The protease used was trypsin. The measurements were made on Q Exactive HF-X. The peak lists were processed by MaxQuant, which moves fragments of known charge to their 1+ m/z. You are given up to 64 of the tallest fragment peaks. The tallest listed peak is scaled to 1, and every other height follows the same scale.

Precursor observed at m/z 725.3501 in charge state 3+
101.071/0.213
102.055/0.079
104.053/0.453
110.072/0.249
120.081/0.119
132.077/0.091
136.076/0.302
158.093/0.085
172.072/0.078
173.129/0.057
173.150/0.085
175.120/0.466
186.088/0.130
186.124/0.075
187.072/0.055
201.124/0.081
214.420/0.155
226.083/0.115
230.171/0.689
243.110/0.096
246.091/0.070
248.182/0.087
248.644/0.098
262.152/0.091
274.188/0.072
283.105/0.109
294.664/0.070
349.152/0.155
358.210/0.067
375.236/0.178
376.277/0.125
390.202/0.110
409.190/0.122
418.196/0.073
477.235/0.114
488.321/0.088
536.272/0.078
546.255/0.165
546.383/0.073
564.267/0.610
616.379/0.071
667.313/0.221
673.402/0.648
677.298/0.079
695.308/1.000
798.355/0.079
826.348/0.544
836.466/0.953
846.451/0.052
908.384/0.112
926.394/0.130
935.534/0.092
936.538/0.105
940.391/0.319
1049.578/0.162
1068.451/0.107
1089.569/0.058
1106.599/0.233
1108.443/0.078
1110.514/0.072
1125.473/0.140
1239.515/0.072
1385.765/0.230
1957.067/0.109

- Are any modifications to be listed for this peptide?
  Yes, this peptide carries a TMT 6/10/11-plex tag on the N-terminus and carbamidomethylation on C1.

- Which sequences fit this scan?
  [TMT6plex]-C[Carbamidomethyl]SSMMNQGNVYGQITVR (confident, 99%)

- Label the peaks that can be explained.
  m/z 175.120: y1
m/z 274.188: y2
m/z 375.236: y3
m/z 488.321: y4
m/z 616.379: y5
m/z 673.402: y6
m/z 836.466: y7
m/z 935.534: y8
m/z 1049.578: y9
m/z 1106.599: y10
m/z 390.202: b1
m/z 477.235: b2
m/z 564.267: b3
m/z 695.308: b4
m/z 826.348: b5
m/z 940.391: b6
m/z 1068.451: b7
m/z 1125.473: b8
m/z 1239.515: b9
m/z 158.093: y1-NH3
m/z 358.210: y3-NH3
m/z 1089.569: y10-NH3
m/z 546.255: b3-H2O
m/z 677.298: b4-H2O
m/z 1108.443: b8-NH3
m/z 536.272: a3
m/z 667.313: a4
m/z 798.355: a5
m/z 172.072: int. GN
m/z 173.129: int. TV-CO
m/z 186.088: int. QG
m/z 201.124: int. TV
m/z 243.110: int. NQ
m/z 246.091: int. MN
m/z 349.152: int. YGQ
m/z 101.071: imm(Q)
m/z 104.053: imm(M)
m/z 136.076: imm(Y)
m/z 230.171: tag ion
m/z 936.538: y8 isotope